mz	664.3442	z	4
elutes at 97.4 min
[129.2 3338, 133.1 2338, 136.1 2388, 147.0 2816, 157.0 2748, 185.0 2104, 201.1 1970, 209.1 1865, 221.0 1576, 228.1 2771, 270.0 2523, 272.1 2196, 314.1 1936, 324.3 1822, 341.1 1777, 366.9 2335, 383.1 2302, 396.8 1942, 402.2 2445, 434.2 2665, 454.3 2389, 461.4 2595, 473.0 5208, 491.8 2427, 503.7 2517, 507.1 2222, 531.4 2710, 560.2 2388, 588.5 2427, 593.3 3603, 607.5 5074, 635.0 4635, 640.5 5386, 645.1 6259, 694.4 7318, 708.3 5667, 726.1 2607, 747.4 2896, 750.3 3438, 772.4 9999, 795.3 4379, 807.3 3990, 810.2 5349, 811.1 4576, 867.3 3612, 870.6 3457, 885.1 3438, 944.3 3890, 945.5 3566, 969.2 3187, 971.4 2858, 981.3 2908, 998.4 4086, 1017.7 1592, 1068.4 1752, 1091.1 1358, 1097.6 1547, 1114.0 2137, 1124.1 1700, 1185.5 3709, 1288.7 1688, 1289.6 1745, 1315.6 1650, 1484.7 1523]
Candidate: VQAERPDAMLGVVCGALHVADVTFR (0.99)
Modified residues: none | Theoretical neutral mass: 2653.3469 Da | Share of listed intensity explained: 35% | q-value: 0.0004 | Protein's organism: Xenopus laevis | Order taken from the database: V1-Q2, A3-E4, R5-P6, D7-A8, G11-V12, G15-L17, A20-R25
Identified fragments: y6 (708.3), y7 (807.3), y8 (944.3), y11 (1185.5), y11²⁺ (593.3), y12 (1288.7), y12²⁺ (645.1), y13²⁺ (694.4), y15²⁺ (772.4), y21²⁺ (1114.0), b2 (228.1), b6²⁺ (341.1), b8 (867.3), b8²⁺ (434.2), b9 (998.4), y1-H2O (157.0), b9-NH3 (981.3)

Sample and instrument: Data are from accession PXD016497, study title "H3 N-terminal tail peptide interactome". Species: Xenopus laevis. The sample: material: egg extract; extract: biotinylated H3.3 N-terminal tail peptide pull-down, streptavidin beads. Peptides were produced with trypsin as the protease. Spectra were acquired by HCD fragmentation; the instrument was Orbitrap Fusion. Fragments were measured at unit resolution, so match them within 0.5 m/z.